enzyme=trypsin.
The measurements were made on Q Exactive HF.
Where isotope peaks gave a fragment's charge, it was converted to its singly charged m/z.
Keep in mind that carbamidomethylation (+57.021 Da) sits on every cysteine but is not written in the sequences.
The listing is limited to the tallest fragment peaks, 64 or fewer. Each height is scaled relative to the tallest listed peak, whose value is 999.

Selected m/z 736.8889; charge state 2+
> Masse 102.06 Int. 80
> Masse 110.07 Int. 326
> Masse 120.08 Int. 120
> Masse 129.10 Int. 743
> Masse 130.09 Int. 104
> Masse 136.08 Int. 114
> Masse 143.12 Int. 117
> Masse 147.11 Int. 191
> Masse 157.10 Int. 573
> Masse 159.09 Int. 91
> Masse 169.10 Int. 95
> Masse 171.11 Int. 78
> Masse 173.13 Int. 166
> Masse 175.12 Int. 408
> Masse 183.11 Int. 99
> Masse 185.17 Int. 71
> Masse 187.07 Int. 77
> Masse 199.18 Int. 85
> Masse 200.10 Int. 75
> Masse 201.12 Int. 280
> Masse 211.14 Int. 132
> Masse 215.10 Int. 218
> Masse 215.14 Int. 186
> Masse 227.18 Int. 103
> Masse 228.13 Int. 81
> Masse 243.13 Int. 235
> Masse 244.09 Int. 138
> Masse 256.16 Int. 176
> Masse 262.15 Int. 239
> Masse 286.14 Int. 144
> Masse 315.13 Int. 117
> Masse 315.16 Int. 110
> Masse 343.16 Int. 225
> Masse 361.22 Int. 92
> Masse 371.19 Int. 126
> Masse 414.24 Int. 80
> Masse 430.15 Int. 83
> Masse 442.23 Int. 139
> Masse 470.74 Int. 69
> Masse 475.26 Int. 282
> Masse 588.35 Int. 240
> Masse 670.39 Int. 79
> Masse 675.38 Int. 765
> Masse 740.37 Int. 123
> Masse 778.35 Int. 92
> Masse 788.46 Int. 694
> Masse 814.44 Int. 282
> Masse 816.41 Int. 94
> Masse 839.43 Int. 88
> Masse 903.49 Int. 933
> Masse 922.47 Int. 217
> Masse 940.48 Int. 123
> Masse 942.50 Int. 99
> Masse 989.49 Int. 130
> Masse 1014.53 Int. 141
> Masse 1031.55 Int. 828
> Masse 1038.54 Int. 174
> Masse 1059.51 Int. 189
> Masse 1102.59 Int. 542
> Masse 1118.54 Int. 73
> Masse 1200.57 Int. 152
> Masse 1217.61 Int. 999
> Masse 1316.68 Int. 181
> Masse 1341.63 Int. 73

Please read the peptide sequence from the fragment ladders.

The precursor ion (m/z 736.8889, charge 2+) has a neutral mass of 1471.763 Da.

y ions read from the C-terminal end; the starting point is water plus a proton (19.018):
y1 175.12: +156.10 = R
y2 262.15: +87.03 = S
y3 361.22: +99.07 = V
y4 475.26: +114.04 = N
y5 588.35: +113.09 = L/I
y6 675.38: +87.03 = S
y7 788.46: +113.08 = L/I
y8 903.49: +115.03 = D
y9 1031.55: +128.06 = Q
y10 1102.59: +71.04 = A
y11 1217.61: +115.02 = D
y12 1316.68: +99.07 = V
What remains between the final y ion and the whole peptide (MH+)? 156.09 = possibly R, or G + V

Start at 1.007 (a proton) and follow the b series from the N-terminus:
b ion 157.10: +156.09 = possibly R, or G + V
b ion 256.16: +99.06 = V
b ion 371.19: +115.03 = D
b ion 442.23: +71.04 = A

Result: [156.09]VDAQDLSLNVSR, incomplete where a mass is shown. L = Leu or Ile.

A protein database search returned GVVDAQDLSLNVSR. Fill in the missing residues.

156.09: GV, 156.090 by calculation
Total: 1471.763 Da calculated, 1471.763 Da from the precursor.

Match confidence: secure
Ions assigned: a2 at 129.10; b2 at 157.10; internal LS-CO at 173.13; y1 at 175.12; internal LS-H2O at 183.11; internal DA at 187.07; internal AQ at 200.10; internal LS at 201.12; internal VD at 215.10; internal LN at 228.13; internal QD at 244.09; b3 at 256.16; y2 at 262.15; internal VDA at 286.14; internal DAQ at 315.13; internal SLN at 315.16; y3 at 361.22; b4 at 371.19; internal DAQD at 430.15; b5 at 442.23; y4 at 475.26; y5 at 588.35; y6 at 675.38; y7 at 788.46; y8 at 903.49; y9-NH3 at 1014.53; y9 at 1031.55; y10 at 1102.59; y11 at 1217.61; y12 at 1316.68